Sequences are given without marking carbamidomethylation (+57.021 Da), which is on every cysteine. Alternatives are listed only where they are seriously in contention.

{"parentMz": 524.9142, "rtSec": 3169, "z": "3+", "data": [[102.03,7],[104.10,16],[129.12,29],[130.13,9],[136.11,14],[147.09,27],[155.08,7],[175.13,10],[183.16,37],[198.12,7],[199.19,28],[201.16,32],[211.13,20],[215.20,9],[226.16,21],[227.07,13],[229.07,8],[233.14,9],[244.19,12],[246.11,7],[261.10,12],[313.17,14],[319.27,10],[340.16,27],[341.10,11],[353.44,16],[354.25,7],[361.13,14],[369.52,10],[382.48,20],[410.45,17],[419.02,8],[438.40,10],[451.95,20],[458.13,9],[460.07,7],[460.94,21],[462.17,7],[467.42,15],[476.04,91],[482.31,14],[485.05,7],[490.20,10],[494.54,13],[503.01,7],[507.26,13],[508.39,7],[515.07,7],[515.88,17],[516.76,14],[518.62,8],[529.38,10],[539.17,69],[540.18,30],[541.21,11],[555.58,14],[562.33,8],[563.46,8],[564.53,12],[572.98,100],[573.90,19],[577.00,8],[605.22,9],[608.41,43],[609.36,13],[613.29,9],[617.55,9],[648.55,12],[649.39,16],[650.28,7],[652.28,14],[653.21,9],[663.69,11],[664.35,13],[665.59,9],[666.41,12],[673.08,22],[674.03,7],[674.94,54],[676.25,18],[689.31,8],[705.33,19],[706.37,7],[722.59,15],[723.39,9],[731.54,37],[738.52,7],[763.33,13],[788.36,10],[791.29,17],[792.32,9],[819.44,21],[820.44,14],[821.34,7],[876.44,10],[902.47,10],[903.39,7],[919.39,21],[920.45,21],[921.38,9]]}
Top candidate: EVEAPQKDADEWR
How sure: 99%
Mods: none
Monoisotopic mass: 1571.7216 Da
Precursor error: -0.5 ppm
Explained intensity: 24%
Bond coverage: 11 of 12
Measured neutral mass: 1571.721 Da
Assigned peaks: 102.03 (a1), 175.13 (y1), 201.16 (a2), 211.13 (b2-H2O), 229.07 (b2), 340.16 (b3-H2O), 361.13 (y2), 460.07 (y7^2+), 485.05 (b9^2+), 490.20 (y3), 572.98 (y9^2+), 605.22 (y4), 608.41 (y10^2+), 673.08 (y11^2+), 676.25 (y5), 722.59 (y12^2+), 791.29 (y6), 792.32 (y6 isotope), 919.39 (y7)

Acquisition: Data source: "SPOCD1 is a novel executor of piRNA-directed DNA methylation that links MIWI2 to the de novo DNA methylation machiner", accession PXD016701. Species sampled: Mus musculus. Sample details: material: foetal testis; time: embryonic day 16.5; genotype: wild type; treatment: benzonase; extract: anti-HA immunoprecipitation. The digest was prepared with trypsin. Spectra were acquired by HCD fragmentation; the instrument was Orbitrap Fusion Lumos. MS2 resolution: low (0.5 m/z tolerance).